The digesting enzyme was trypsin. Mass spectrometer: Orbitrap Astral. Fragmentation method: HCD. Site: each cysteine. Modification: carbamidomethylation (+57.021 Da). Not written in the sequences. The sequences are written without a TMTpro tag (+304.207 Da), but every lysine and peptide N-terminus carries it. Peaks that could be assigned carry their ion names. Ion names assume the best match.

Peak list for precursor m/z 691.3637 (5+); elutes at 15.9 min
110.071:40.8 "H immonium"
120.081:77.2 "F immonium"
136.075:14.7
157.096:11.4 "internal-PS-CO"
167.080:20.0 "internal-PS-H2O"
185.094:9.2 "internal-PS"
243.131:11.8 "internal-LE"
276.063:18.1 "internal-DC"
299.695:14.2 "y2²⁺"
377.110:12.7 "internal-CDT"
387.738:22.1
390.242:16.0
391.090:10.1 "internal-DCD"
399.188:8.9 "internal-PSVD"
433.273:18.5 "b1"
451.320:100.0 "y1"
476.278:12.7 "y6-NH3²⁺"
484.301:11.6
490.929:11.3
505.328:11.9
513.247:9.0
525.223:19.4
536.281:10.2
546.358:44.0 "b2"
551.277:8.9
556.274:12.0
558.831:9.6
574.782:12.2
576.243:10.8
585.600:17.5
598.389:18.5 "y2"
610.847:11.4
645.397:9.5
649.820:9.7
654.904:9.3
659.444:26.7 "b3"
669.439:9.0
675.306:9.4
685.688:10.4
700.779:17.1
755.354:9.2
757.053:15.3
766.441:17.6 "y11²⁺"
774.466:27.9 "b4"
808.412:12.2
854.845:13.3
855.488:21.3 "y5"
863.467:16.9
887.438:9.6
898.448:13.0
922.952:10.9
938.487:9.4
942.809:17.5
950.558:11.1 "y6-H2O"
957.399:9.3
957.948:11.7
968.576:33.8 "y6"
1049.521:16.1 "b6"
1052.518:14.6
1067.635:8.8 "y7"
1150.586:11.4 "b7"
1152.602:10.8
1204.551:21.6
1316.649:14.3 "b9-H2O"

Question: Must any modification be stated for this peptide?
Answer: None.

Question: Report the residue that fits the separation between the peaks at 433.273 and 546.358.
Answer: The two peaks differ by 113.085; this matches leucine or isoleucine (L/I), residue mass 113.084.

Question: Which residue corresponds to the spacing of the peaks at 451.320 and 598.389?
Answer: With a residue mass of 147.068, phenylalanine (F) matches the gap of 147.069.

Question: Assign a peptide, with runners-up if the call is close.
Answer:
1. QLLDCDTPSVDLEMIDVHVLADAFK	0.99

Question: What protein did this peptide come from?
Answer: Phosphatidylinositol 3-kinase regulatory subunit alpha (PIK3R1, P27986), residues 163 to 187.

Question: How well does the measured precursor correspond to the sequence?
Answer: By calculation the m/z is 691.3646, which means an error of -1.2 ppm.

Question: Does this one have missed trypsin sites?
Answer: None.